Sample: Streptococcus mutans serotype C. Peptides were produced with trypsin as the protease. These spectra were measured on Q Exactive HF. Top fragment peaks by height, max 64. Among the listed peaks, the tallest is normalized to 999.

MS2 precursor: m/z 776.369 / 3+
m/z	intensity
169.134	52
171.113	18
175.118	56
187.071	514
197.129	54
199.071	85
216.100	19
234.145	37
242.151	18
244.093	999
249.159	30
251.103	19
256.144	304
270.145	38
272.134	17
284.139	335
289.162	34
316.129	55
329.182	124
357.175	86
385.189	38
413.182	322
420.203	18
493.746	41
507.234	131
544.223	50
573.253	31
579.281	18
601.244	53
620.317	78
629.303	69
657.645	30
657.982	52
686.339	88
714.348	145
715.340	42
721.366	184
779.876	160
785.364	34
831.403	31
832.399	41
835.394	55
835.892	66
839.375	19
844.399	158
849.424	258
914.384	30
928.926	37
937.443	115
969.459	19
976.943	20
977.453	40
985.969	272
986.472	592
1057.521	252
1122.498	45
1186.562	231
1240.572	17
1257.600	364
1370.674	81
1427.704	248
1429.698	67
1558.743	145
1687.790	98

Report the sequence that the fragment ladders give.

The precursor at m/z 776.369, charge 3+, has a neutral mass of 2326.085 Da.

Series: y; read from: C-terminus; start: water plus a proton (19.018):
y1 175.118: +156.100 = R
y2 289.162: +114.044 = N
y3 420.203: +131.041 = M
y4 507.234: +87.031 = S
y5 620.317: +113.083 = L/I
y6 721.366: +101.049 = T
y7 849.424: +128.058 = Q
y9 1057.521: +208.097 = a gap that fits A + H (order open)
y10 1186.562: +129.041 = E
y11 1257.600: +71.038 = A
y12 1370.674: +113.074 = L/I
y13 1427.704: +57.030 = G
y14 1558.743: +131.039 = M
y15 1687.790: +129.047 = E
Interval from the last y ion to the full peptide (MH+): 639.30 = a gap, not read here

b series, N-terminal end first, starting from the mass of a proton (1.007):
b(n) 187.071: +186.064 = a gap that fits W, or A + D, or E + G (order open)
b(n) 244.093: +57.022 = G
b(n) 357.175: +113.082 = L/I

b 357.175 plus y 1687.790 differs from the neutral mass plus two protons by 283.13 = a gap that fits P + W (order open)

Result: <186.064>GL<283.13>EMGLAE<208.097>QTLSMNR, incomplete where a mass is shown. I and L are not distinguished.

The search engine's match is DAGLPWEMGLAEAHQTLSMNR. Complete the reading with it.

Gap 186.064 -> DA (186.064)
Gap 283.13 -> PW (283.132)
Gap 208.097 -> AH (208.096)
Peptide mass: 2326.083 Da (calculated).

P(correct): 99%
Fragment assignments: y1 = 175.118, y2 = 289.162, y3 = 420.203, y4 = 507.234, y5 = 620.317, y6 = 721.366, y7 = 849.424, y8 2+ = 493.746, y9 = 1057.521, y10 = 1186.562, y11 = 1257.600, y11 2+ = 629.303, y12 = 1370.674, y13 = 1427.704, y14 = 1558.743, y14 2+ = 779.876, y15 = 1687.790, y15 2+ = 844.399, y16 2+ = 937.443, y17 2+ = 985.969, y19 3+ = 714.348, b2 = 187.071, b3 = 244.093, b4 = 357.175, y2-NH3 = 272.134, y7-NH3 = 832.399, y8-NH3 = 969.459, y11-NH3 = 1240.572, y15-H2O 2+ = 835.394, y16-NH3 2+ = 928.926, y17-NH3 2+ = 977.453, a3 = 216.100, a4 = 329.182, int. GL = 171.113, int. AGL = 242.151, int. PW-CO = 256.144, int. PW = 284.139, int. WE = 316.129, int. PWE = 413.182, int. PWEM = 544.223, int. PWEMG = 601.244, y15-H2O 2+ 13C = 835.892, y17 2+ 13C = 986.472